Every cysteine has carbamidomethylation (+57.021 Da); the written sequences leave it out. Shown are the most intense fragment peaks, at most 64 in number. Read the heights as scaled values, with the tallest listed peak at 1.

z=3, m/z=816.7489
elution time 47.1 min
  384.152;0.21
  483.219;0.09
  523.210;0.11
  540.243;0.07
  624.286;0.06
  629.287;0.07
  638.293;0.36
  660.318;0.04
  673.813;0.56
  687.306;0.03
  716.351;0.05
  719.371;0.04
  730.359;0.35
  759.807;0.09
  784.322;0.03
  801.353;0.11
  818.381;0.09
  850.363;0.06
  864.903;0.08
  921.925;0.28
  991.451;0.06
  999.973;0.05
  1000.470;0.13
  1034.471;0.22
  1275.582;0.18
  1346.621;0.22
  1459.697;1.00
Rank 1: IVYVAPM[+15.9949]KALAAEMTDYFSRR (60%)
Neutral mass: 2447.225 Da
Annotation: 629.287 is y10-H2O^2+, 638.293 is y10^2+, 673.813 is y11^2+, 730.359 is y12^2+, 1275.582 is y10, 1346.621 is y11, 1459.697 is y12

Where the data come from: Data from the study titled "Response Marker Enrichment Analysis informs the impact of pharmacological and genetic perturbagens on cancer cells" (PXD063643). Sample species: Homo sapiens. Enzymatic digestion was performed using trypsin. MS/MS acquired on Q Exactive.